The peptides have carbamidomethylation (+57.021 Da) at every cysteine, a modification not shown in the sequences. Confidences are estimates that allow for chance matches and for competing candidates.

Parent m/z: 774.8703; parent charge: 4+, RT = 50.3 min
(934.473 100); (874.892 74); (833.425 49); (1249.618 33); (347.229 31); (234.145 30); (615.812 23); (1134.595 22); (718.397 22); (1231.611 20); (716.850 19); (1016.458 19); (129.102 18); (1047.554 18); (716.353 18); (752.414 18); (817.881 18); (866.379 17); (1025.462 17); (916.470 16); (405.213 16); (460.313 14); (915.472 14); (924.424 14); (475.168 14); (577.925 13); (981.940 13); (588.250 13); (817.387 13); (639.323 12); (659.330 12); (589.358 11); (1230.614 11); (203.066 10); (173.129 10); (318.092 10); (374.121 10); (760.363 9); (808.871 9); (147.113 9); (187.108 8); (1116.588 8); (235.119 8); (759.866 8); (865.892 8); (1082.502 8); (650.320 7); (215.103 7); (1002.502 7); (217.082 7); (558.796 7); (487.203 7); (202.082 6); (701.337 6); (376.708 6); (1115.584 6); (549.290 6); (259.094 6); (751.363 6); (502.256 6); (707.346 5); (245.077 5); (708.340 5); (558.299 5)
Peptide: KFEPHLYSLDSNSDDVDSLTDEEILSK - 99%
PTMs: none
Bonds covered: 22 of 26
From protein: Synaptotagmin-17 (SYT17, Q9BSW7)
Taxon: Homo sapiens
Measured neutral mass: 3095.452 Da
Order taken from the database: K1-E3, P4-H5
Fragment assignments:
129.10  y1-H2O
147.11  y1
187.11  internal-DV-CO
202.08  internal-SN
203.07  internal-DS
215.10  internal-DV
217.08  internal-TD
234.15  y2
235.12  internal-PH
245.08  internal-DE
259.09  internal-EE
318.09  internal-SDD
347.23  y3
374.12  internal-DEE
376.71  b6++
405.21  b3
460.31  y4
475.17  internal-TDEE
487.20  internal-DEEI
549.29  b9-H2O++
558.30  b9++
558.80  y10-H2O++
589.36  y5
615.81  b10++
639.32  b5
650.32  b11-H2O++
659.33  b11++
707.35  b12-H2O++
716.35  b12++
716.85  b12++ isotope
718.40  y6
752.41  b6
759.87  b13++
760.36  b13++ isotope
808.87  b14-NH3++
833.43  y7
865.89  b15-H2O++
866.38  b15-NH3++
874.89  b15++
915.47  b7
916.47  y8-H2O
924.42  b16++
934.47  y8
981.94  b17++
1002.50  b8
1016.46  b18-H2O++
1025.46  b18++
1047.55  y9
1082.50  y20-H2O++
1115.58  b9
1116.59  y10-H2O
1134.60  y10
1230.61  b10
1231.61  y11-H2O
1249.62  y11

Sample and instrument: Species: Homo sapiens. Enzymatic digestion was performed using trypsin. The spectra were recorded with HCD fragmentation.